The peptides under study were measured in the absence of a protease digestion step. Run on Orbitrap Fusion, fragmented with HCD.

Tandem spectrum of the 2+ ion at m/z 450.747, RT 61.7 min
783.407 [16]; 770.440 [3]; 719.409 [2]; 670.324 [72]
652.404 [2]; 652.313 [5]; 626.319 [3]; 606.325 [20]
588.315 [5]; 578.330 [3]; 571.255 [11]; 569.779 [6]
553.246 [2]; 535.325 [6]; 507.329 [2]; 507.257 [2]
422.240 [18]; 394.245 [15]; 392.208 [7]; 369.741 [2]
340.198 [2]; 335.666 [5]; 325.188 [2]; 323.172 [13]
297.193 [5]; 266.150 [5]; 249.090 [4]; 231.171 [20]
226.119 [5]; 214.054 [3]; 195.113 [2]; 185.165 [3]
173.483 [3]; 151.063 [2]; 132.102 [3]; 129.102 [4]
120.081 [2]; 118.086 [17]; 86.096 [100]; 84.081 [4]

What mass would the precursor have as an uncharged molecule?
Applying (m/z − 1.00728) × 2 yields 899.479 Da.

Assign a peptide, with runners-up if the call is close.
TM[Oxidation]PPAGVIV
Chance of being right: 0.99
Next best: none found

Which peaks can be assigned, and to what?
imm. L/I 86.096, y1 118.086, internal PP 195.113, internal PAG 226.119, y2 231.171, b2 249.090, internal PPA 266.150, internal PPAG 323.172, internal PAGV 325.188, internal PPAGV 422.240, b6-64 507.257, internal PPAGVI 535.325, b6-18 553.246, b6 571.255, b7-64 606.325, b7-18 652.313, y7 652.404, b7 670.324, b8-64 719.409, b8 783.407

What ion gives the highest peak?
m/z 86.096 corresponds to imm. L/I, i.e. the immonium ion of leucine or isoleucine.

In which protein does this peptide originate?
Protein TALPID3 (KIAA0586, Q9BVV6), residues 745 to 753.

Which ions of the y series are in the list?
y1, y2 and y7.

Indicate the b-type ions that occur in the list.
b2, b6, b7 and b8.